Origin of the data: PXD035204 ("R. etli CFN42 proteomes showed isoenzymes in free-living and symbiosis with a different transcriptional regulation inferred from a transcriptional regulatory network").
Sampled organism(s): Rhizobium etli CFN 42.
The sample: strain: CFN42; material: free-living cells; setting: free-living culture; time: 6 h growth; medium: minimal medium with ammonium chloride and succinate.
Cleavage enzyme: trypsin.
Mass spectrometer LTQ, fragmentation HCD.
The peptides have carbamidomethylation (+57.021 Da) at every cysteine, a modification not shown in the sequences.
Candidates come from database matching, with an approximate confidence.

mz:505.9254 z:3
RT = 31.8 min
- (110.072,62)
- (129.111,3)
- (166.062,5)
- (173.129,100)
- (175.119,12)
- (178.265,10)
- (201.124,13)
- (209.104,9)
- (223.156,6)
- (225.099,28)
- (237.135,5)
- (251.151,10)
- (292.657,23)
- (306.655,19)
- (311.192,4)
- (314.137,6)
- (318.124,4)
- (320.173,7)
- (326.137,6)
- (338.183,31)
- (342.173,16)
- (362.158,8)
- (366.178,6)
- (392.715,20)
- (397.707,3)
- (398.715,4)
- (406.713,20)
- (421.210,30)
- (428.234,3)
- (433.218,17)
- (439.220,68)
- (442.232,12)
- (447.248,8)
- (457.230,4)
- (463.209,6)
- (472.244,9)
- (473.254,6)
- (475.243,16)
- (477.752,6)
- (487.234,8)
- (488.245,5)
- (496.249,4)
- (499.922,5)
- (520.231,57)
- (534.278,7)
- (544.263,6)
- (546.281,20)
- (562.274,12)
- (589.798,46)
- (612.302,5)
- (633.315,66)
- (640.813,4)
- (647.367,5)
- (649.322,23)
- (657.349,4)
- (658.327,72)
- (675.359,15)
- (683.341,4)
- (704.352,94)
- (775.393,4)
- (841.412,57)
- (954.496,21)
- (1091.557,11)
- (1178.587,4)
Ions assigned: 175.12 [y1]; 463.21 [y3]; 520.23 [y4]; 633.32 [y5]; 704.35 [y6]; 841.41 [y7]; 421.21 [y7^2]; 954.50 [y8]; 477.75 [y8^2]; 1091.56 [y9]; 546.28 [y9^2]; 1178.59 [y10]; 589.80 [y10^2]; 658.33 [y11^2]; 439.22 [y11^3]; 472.24 [y12^3]; 201.12 [b2]; 338.18 [b3]; 562.27 [b5]; 675.36 [b6]; 406.71 [b7^2]; 442.23 [b8^2]; 318.12 [y2-NH3]; 649.32 [y11-H2O^2]; 320.17 [b3-H2O]; 544.26 [b5-H2O]; 657.35 [b6-H2O]; 397.71 [b7-H2O^2]; 173.13 [a2]; 534.28 [a5]; 647.37 [a6]; 499.92 [precursor-H2O^3]; 209.10 [internal HA]; 223.16 [internal HI-CO]; 225.10 [internal HS]; 237.14 [internal VH]; 251.15 [internal HI]; 362.16 [internal HSH]; 475.24 [internal HSHI]; 110.07 [imm(H)]
Best match: TVHSHIHALGQCR
Assignment confidence: near certain, 99%
Elemental formula: C63H102N24O18S
Error: +1.3 ppm
Matched intensity: 84%
Neutral mass: 1514.754 Da